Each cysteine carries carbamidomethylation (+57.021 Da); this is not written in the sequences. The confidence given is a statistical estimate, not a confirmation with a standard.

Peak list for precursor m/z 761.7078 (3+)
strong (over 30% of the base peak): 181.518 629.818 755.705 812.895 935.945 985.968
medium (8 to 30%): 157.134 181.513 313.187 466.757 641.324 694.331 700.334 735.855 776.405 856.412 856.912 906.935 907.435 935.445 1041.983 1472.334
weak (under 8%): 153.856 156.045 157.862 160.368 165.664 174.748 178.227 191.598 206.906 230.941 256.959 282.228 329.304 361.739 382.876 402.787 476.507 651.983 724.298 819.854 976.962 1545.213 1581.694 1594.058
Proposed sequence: ALQTGTSPGPDPNDRPLNYNR
ID confidence: 0.90
Competing matches: -
Molecular formula: C96H151N31O34
Monoisotopic mass: 2282.1040 Da
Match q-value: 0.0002
Taxon: Chlamydomonas reinhardtii
Residues whose order the peaks leave open: A1-L2, P8-G9, P10-D11, P12-D14, P16-R21
Fragment matches:
| m/z | ion |
|---|---|
| 157.134 | a2 |
| 313.187 | b3 |
| 466.757 | y7 2+ |
| 629.818 | y10 2+ |
| 641.324 | b7-H2O |
| 700.334 | y19 3+ |
| 735.855 | y12 2+ |
| 755.705 | prec-H2O 3+ |
| 776.405 | y6 |
| 812.895 | y14 2+ |
| 856.412 | y15 2+ |
| 906.935 | y16 2+ |
| 907.435 | y16 2+ isotope |
| 935.445 | y17 2+ |
| 935.945 | y17 2+ isotope |
| 976.962 | y18-H2O 2+ |
| 985.968 | y18 2+ |

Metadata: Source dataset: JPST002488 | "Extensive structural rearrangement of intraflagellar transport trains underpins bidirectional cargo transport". Biological source: Chlamydomonas reinhardtii. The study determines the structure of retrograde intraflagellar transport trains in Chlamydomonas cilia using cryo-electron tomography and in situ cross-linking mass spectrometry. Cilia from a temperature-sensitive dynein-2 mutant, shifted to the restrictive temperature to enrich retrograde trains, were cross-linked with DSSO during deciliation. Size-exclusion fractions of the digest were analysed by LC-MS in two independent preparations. Experimental condition: strain: CC-4422 (dhc1b-3, mt+); genotype: dhc1b-3 temperature-sensitive dynein-2 heavy chain mutant; material: cilia; treatment: 34 °C for 10 hours, in situ DSSO cross-linking; medium: Tris-acetate-phosphate (TAP); extract: DSSO cross-linked peptides, size exclusion chromatography fraction; fraction: SEC C4. Proteolysis was carried out with trypsin. Instrument | Orbitrap Eclipse.